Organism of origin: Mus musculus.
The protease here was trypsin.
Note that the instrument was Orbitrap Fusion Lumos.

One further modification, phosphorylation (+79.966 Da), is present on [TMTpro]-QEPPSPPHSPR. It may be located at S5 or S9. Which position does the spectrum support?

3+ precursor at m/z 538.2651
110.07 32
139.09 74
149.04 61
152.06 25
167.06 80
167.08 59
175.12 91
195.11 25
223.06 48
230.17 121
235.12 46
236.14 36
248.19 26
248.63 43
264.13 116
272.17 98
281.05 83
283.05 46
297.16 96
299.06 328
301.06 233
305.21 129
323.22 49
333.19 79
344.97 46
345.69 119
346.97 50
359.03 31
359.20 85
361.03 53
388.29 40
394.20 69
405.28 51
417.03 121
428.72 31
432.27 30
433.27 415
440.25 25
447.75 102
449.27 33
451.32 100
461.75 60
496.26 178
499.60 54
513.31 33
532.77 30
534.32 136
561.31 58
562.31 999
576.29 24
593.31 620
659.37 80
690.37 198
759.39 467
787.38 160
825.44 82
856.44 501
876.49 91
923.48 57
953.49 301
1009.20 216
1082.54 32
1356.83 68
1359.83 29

Evidence: y4 at 496.26, y5 at 593.31 and y6 at 690.37. Fits S5. Does not fit S9. Result: site S5, [TMTpro]-QEPPS[Phospho]PPHSPR.

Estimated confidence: near certain, 99%
Peak labels:
immonium H: 110.07
y1: 175.12
internal PP: 195.11
internal PH: 235.12
y4^2: 248.63
y2: 272.17
y5^2: 297.16
cleaved tag: 305.21
y6^2: 345.69
y3: 359.20
a1: 405.28
y8-H3PO4^2: 428.72
b1: 433.27
y4: 496.26
a2: 534.32
b2: 562.31
y5-NH3: 576.29
y5: 593.31
b3: 659.37
y6: 690.37
y7-H3PO4: 759.39
b5-H3PO4: 825.44
y8-H3PO4: 856.44
y9-H3PO4: 953.49
y10-H3PO4: 1082.54